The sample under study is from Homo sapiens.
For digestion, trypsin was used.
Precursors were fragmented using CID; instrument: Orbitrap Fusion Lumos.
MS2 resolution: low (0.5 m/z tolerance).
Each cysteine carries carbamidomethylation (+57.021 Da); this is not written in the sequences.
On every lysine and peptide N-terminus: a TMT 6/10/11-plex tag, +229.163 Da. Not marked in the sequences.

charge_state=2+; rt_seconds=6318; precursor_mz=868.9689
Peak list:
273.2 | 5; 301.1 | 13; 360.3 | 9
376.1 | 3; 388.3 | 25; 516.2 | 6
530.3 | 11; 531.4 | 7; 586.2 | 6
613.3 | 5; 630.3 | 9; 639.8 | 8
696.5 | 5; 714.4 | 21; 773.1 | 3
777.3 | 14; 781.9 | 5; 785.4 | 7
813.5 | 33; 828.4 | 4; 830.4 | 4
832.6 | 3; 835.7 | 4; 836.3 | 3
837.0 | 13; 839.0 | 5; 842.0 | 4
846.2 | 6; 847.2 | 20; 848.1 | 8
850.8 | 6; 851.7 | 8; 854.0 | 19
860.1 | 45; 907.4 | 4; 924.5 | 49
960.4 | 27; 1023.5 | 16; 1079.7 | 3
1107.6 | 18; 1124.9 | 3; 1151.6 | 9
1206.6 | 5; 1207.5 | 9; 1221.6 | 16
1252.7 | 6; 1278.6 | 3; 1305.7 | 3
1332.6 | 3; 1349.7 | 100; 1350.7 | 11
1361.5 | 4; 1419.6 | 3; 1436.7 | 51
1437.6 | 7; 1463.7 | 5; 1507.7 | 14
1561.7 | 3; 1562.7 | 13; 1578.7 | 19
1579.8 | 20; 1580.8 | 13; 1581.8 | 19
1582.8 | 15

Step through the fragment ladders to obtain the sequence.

A neutral mass of 1735.923 Da follows from the precursor at m/z 868.9689 with charge 2+.

The y ladder begins at 19.018 (water plus a proton) and is read from the C-terminus:
y 516.2: +497.2 = an unread stretch
y 630.3: +114.1 = N
y 777.3: +147.0 = F
y 924.5: +147.2 = F
y 1023.5: +99.0 = V
y 1151.6: +128.1 = Q
y 1252.7: +101.1 = T
y 1349.7: +97.0 = P
y 1436.7: +87.0 = S
Subtracting the last y ion from MH+: 300.2 = A with the terminal +229.16

From the N-terminus, the b series, with one proton (1.007) as its origin:
b1 301.1: +300.1 = A with the terminal +229.16
b 586.2: +285.1 = possibly E + R, or V + W (order not shown)
b 714.4: +128.2 = Q
b 813.5: +99.1 = V
b 960.4: +146.9 = F
b 1107.6: +147.2 = F
b 1221.6: +114.0 = N
b 1278.6: +57.0 = G
b 1463.7: +185.1 = possibly A + N, or G + Q (order not shown)
b 1562.7: +99.0 = V
Step from the final b ion to the whole peptide (MH+ - H2O): 156.2 = R

Reading, N- to C-terminus: ASPTQVFFNG[185.1 Da]VR (unresolved stretches are given as masses).

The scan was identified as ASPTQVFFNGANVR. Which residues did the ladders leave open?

- AN: calculated 185.080, observed 185.1
Calculated mass 1735.921 Da; observed 1735.923 Da.

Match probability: 99%
Marked peaks: 516.2 = y5 | 630.3 = y6 | 777.3 = y7 | 924.5 = y8 | 1023.5 = y9 | 1151.6 = y10 | 1252.7 = y11 | 1349.7 = y12 | 1436.7 = y13 | 301.1 = b1 | 586.2 = b4 | 714.4 = b5 | 813.5 = b6 | 960.4 = b7 | 1107.6 = b8 | 1221.6 = b9 | 1278.6 = b10 | 1463.7 = b12 | 1562.7 = b13 | 613.3 = y6-NH3 | 907.4 = y8-NH3 | 1419.6 = y13-NH3 | 696.5 = b5-H2O | 273.2 = a1 | 360.3 = a2 | 785.4 = a6 | 1079.7 = a8 | 388.3 = b2 or y3 | 860.1 = precursor-H2O(2+) | 1350.7 = y12+i | 1437.6 = y13+i